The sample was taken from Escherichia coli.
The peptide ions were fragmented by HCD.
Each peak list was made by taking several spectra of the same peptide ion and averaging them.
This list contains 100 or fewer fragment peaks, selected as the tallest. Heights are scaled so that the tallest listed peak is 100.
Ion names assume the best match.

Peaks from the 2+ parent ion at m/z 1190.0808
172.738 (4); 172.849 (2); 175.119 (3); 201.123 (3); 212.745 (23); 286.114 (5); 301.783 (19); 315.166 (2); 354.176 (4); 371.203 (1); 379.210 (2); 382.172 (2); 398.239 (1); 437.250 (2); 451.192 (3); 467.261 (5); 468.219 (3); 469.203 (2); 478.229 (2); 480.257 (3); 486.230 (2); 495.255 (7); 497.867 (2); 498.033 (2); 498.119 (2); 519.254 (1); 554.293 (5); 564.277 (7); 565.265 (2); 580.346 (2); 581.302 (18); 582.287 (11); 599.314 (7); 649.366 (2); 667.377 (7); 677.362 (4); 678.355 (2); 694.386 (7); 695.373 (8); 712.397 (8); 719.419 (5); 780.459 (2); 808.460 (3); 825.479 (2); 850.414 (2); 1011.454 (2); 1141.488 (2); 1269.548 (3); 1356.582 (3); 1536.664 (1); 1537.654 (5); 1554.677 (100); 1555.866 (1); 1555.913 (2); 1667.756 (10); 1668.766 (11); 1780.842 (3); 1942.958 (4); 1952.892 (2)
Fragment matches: 175.12 (y1 +R) | 379.21 (y3 +GF) | 480.26 (y4 +T) | 850.41 (y7 +NQQ) | 1141.49 (y9 +MC(+57.02)) | 1269.55 (y10 +Q) | 1356.58 (y11 +S) | 1554.68 (y13 +PT) | 1667.76 (y14 +I) | 1780.84 (y15 +L) | 201.12 (b2 +IS) | 599.31 (b6) | 712.40 (b7 +L) | 825.48 (b8 +I) | 1536.66 (y13-H2O) | 1537.65 (y13-NH3) | 467.26 (b5-H2O) | 581.30 (b6-H2O) | 582.29 (b6-NH3) | 694.39 (b7-H2O) | 695.37 (b7-NH3) | 808.46 (b8-NH3) | 286.11 (internal NGN) | 315.17 (internal SIN) | 398.24 (internal GNLI) | 1668.77 (y14 iso1)
Rank 1: ISINGNLIPTSQMC(+57.02)NQQTGFR
Probability correct: 0.99
Alternatives: none
Mods: carbamidomethylation on C14; Formula: C99H163N31O33S2; Calculated mass: 2378.1471 Da; Order taken from the database: I1-S2, I3-N6, P9-T10, M13-C14, N15-Q17, G19-F20